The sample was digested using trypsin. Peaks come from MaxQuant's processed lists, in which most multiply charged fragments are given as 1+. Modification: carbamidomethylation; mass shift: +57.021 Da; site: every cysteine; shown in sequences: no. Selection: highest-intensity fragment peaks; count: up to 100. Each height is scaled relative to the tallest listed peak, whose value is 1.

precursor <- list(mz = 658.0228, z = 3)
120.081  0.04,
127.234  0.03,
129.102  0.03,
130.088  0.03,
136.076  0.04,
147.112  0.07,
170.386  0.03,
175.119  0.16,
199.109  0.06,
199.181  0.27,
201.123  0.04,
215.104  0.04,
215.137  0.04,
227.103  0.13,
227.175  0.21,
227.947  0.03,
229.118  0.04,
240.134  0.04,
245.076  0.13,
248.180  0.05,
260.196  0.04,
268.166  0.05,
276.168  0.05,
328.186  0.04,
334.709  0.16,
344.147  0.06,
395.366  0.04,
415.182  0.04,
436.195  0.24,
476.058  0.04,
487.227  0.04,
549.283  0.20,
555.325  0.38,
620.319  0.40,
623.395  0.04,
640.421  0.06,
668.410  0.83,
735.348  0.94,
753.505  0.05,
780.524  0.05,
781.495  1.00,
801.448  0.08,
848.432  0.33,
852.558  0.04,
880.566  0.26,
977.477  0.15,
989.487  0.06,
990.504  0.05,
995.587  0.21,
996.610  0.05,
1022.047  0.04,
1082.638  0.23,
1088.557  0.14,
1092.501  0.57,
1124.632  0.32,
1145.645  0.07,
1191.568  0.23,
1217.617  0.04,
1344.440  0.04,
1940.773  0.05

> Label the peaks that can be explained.
  175.119 y1
  276.168 y2
  436.195 y3
  549.283 y4
  620.319 y5
  735.348 y6
  848.432 y7
  977.477 y8
  1092.501 y9
  1191.568 y10
  555.325 b5
  668.410 b6
  334.709 b6++
  781.495 b7
  880.566 b8
  995.587 b9
  1124.632 b10
  753.505 a7
  199.109 internal TP
  199.181 internal LL-CO
  201.123 internal TV
  215.104 internal VD
  227.175 internal LL
  229.118 internal LD
  245.076 internal DE
  328.186 internal LVD
  344.147 internal VDE

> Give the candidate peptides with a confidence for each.
RTPTVLLVDELDALCTR
Estimated probability: 0.99

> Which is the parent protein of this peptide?
Origin recognition complex subunit 1 (SFRICE_002853, A0A2H1WYC9, Spodoptera frugiperda), residues 533 to 549; number of other genes with the same peptide: 3.